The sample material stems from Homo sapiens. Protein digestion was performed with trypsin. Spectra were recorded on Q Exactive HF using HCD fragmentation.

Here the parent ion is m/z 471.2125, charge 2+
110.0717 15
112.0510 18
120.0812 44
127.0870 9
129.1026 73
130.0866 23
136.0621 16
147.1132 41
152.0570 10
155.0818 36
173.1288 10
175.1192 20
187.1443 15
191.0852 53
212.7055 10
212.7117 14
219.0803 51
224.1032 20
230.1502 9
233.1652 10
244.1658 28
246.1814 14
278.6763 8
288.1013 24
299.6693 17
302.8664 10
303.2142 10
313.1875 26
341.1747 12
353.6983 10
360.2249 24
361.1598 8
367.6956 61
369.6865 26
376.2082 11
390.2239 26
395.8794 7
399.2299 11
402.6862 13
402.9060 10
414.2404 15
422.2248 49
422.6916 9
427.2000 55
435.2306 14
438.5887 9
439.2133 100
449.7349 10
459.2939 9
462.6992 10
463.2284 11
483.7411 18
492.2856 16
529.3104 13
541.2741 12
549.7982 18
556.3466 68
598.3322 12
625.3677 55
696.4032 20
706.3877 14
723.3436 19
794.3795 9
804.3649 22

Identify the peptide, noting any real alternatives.
M(+15.99)AS(+79.97)PVNVK, probability 99%

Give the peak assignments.
m/z 129.10: y1-H2O
m/z 130.09: y1-NH3
m/z 147.11: y1
m/z 155.08: b2-CH4SO
m/z 191.09: a2
m/z 219.08: b2
m/z 230.15: y4(2+)
m/z 246.18: y2
m/z 278.68: y5(2+)
m/z 288.10: b3-H3PO4
m/z 313.19: y6-H3PO4(2+)
m/z 360.22: y3
m/z 422.22: prec-H3PO4(2+)
m/z 439.21: prec-CH4SO(2+)
m/z 459.29: y4
m/z 462.70: prec-NH3(2+)
m/z 556.35: y5
m/z 625.37: y6-H3PO4
m/z 696.40: y7-H3PO4
m/z 723.34: y6
m/z 794.38: y7

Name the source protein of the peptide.
Small membrane A-kinase anchor protein (C2orf88, Q9BSF0), residues 38 to 45.

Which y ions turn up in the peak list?
y1, y2, y3, y4, y5, y6 and y7.